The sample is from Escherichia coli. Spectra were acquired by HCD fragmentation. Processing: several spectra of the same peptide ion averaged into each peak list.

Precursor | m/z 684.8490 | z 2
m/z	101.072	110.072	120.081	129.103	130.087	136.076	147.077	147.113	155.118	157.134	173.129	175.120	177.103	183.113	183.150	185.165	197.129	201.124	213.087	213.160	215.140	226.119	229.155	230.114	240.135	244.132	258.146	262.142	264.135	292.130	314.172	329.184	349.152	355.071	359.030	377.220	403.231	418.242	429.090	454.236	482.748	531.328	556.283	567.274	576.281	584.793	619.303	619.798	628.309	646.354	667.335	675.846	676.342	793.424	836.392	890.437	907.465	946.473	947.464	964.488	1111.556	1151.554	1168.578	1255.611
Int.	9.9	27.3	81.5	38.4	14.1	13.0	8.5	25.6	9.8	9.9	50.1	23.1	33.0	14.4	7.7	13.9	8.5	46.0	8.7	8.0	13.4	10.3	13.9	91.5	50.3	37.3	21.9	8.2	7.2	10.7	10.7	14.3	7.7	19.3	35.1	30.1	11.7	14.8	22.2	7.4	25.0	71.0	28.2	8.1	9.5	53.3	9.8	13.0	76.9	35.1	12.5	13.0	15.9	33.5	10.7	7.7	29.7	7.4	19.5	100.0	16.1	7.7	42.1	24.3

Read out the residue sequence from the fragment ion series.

The precursor ion (m/z 684.8490, charge 2+) has a neutral mass of 1367.683 Da.

y series | from C-terminus | start H2O + H+ (19.018):
y1 147.113: +128.095 = K
y2 262.142: +115.029 = D
y3 418.242: +156.100 = R
y4 531.328: +113.086 = L/I
y5 646.354: +115.026 = D
y6 793.424: +147.070 = F
y7 907.465: +114.041 = N
y8 964.488: +57.023 = G
y9 1111.556: +147.068 = F
y10 1168.578: +57.022 = G
y11 1255.611: +87.033 = S
Taking the last y ion from MH+ leaves 113.08 = L/I

Here is the b series, read from the N-terminus and starting from a proton (1.007):
b2 201.124: +200.117 = possibly L/I + S, or T + V (order not shown)
b3 258.146: +57.022 = G
b(n) 576.281: +318.135 = a gap of unknown composition

The matched peptide reads LSGFGNFDLRDK and has a calculated mass of 1367.683 Da. Telling L from I takes more than these masses.

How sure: 99%
Annotation: y1+ (147.113) | y2+ (262.142) | y3+ (418.242) | y4+ (531.328) | y5+ (646.354) | y6+ (793.424) | y7+ (907.465) | y7++ (454.236) | y8+ (964.488) | y8++ (482.748) | y9+ (1111.556) | y9++ (556.283) | y10+ (1168.578) | y10++ (584.793) | y11+ (1255.611) | y11++ (628.309) | b2+ (201.124) | b3+ (258.146) | b6+ (576.281) | y1-H2O+ (129.103) | y1-NH3+ (130.087) | y2-H2O+ (244.132) | y7-NH3+ (890.437) | y8-H2O+ (946.473) | y8-NH3+ (947.464) | y10-NH3+ (1151.554) | y11-H2O++ (619.303) | y11-NH3++ (619.798) | b2-H2O+ (183.113) | b3-H2O+ (240.135) | a2+ (173.129) | precursor-H2O++ (675.846) | precursor-NH3++ (676.342) | internal SGF (292.130) | internal SGFG (349.152) | imm F (120.081)